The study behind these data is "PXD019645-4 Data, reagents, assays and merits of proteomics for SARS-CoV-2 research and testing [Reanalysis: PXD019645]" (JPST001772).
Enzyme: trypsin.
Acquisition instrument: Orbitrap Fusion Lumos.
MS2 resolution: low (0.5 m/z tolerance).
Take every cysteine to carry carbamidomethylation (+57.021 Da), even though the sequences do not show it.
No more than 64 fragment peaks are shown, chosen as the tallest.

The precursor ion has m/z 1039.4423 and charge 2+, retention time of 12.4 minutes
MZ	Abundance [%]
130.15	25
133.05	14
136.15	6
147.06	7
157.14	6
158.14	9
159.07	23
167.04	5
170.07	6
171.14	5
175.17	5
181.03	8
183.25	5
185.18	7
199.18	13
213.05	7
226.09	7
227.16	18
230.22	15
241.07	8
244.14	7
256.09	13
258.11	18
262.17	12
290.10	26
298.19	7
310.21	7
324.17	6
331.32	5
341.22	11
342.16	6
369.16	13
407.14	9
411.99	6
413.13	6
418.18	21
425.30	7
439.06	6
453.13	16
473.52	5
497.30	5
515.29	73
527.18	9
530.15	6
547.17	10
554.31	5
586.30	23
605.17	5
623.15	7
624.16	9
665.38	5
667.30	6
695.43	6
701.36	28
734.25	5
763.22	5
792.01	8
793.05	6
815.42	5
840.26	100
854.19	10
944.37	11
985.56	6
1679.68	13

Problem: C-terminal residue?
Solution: The residue is lysine (K).

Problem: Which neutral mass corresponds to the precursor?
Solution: By the relation M = (m/z − 1.00728) × 2, M is 2076.870 Da.

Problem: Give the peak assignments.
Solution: y_1 = 147.06 | y_3 = 331.32 | y_5 = 515.29 | y_6 = 701.36 | y_7 = 815.42 | y_8 = 944.37 | y_9 2+ = 554.31 | b_2 = 258.11 | b_4 = 547.17 | y_1-NH3 = 130.15 | y_5-H2O = 497.30 | b_2-NH3 = 241.07 | b_4-NH3 = 530.15 | a_2 = 230.22 | b_3 or y_4 = 418.18 | immonium Y = 136.15

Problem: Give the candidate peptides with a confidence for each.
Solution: WACEYCTYENWPSAIK
Confidence: almost certain

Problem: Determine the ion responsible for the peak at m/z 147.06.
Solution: The ion at m/z 147.06 is y_1, corresponding to the last residue (K), charge 1+.